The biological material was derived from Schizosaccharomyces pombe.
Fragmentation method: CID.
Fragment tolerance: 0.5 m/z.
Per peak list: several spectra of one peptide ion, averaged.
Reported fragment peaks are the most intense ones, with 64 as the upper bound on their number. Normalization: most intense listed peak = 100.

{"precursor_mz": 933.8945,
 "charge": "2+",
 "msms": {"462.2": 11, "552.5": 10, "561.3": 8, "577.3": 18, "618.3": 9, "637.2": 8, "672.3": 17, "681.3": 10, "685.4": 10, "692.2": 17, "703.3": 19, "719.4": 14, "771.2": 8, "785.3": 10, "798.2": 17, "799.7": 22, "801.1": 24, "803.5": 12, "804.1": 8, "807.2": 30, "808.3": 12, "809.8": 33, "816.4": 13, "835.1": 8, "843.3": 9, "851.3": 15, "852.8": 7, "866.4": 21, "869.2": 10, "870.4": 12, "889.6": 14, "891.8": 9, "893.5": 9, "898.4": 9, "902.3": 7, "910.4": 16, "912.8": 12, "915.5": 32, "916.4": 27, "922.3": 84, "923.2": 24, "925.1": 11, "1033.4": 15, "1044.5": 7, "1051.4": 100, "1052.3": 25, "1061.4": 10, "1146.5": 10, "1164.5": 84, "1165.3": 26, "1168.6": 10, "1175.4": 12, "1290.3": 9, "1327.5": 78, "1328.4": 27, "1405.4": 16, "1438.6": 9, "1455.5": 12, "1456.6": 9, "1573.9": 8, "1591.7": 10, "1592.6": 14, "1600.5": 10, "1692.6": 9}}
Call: FTYQYLEDDDDWTR
Confidence: 0.99
Alternatives: none
PTMs: none
Formula: C84H111N19O30
Protein match: General negative regulator of transcription subunit 3 (not3, O13870)
Protein positions: 627-640
Protein's organism: Schizosaccharomyces pombe
Peak labels: 462.2 -> y3 | 577.3 -> y4 | 685.4 -> b5-18 | 692.2 -> y5 | 703.3 -> b5 | 798.2 -> b6-18 | 807.2 -> y6 | 808.3 -> y6 isotope | 809.8 -> y12(2+) | 816.4 -> b6 | 922.3 -> y7 | 923.2 -> y7 isotope | 925.1 -> precursor-18(2+) | 1033.4 -> y8-18 | 1051.4 -> y8 | 1052.3 -> y8 isotope | 1146.5 -> y9-18 | 1164.5 -> y9 | 1165.3 -> y9 isotope | 1175.4 -> b9 | 1290.3 -> b10 | 1327.5 -> y10 | 1328.4 -> y10 isotope | 1405.4 -> b11 | 1438.6 -> y11-17 | 1455.5 -> y11 | 1456.6 -> y11 isotope | 1591.7 -> b12 | 1692.6 -> b13